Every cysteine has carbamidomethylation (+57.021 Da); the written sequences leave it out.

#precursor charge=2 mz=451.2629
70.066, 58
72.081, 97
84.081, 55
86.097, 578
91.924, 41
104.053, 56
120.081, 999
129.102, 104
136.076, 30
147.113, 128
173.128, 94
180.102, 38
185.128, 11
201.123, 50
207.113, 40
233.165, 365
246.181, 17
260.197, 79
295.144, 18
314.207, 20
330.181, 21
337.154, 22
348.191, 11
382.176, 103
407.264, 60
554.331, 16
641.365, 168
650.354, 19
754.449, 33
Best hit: FLSFFLK (probable, 95%)
PTMs: none
Molecular formula: C48H68N8O9
Intensity explained: 87%
Bonds covered: 6 of 6
Neutral mass: 900.511 Da
Annotation: 84.081 (imm. K-NH3), 86.097 (imm. L/I), 120.081 (imm. F), 129.102 (y1-H2O), 147.113 (y1), 173.128 (LS-CO internal), 201.123 (LS internal), 233.165 (a2), 260.197 (y2), 295.144 (FF internal), 330.181 (b3-H2O), 348.191 (b3), 382.176 (SFF internal), 407.264 (y3), 554.331 (y4), 641.365 (y5), 754.449 (y6)

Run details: The digesting enzyme was trypsin. The mass spectrometer used for acquisition was Q Exactive HF.